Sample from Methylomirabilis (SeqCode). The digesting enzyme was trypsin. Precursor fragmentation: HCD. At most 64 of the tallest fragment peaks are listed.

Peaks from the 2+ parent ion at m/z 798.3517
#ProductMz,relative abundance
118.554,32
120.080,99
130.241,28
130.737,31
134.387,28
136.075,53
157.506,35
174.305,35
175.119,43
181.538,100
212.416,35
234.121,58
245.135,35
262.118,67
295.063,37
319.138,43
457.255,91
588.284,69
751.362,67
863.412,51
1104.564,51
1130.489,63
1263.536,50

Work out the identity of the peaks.
120.080: imm(F); 136.075: imm(Y); 175.119: y(1)+; 234.121: a(2)+; 262.118: b(2)+; 319.138: b(3)+; 457.255: y(5)+; 588.284: y(6)+; 751.362: y(7)+; 1130.489: y(10)+

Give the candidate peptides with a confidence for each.
NFGFTDYYMPAGGR - very strong, 99%